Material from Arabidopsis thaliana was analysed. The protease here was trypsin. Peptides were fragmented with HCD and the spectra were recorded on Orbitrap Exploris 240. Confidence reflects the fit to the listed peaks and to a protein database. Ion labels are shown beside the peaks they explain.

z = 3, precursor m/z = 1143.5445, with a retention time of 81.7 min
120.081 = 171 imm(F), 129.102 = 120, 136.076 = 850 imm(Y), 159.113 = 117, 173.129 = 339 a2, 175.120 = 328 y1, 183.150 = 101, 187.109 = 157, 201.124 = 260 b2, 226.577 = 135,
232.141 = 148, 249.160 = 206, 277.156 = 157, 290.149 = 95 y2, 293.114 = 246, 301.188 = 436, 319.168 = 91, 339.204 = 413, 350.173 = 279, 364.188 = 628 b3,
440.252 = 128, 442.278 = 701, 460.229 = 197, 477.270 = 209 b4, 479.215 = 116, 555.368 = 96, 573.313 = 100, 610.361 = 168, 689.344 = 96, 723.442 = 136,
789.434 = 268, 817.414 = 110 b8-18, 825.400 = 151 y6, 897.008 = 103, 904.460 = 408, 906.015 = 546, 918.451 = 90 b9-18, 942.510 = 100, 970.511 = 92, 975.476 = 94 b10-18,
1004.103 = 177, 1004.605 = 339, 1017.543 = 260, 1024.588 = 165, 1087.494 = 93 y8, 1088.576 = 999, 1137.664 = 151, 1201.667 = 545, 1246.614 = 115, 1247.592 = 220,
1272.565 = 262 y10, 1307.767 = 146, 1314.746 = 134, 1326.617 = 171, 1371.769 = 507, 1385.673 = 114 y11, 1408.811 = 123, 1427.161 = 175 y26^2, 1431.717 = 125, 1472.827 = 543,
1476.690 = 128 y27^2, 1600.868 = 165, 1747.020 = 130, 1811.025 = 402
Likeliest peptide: SIYIVSDGTGWTAEHAVNAALGQFDYC(cam)LVDR [probable, 90%]
Modified residues: carbamidomethylation on C27 | Molecular formula: C152H226N40O49S | Monoisotopic mass: 3427.6143 Da | Precursor mass error: -0.8 ppm | Matched intensity: 27% | Bond coverage: 10 of 30 | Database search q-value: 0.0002 | Observed mass: 3427.612 Da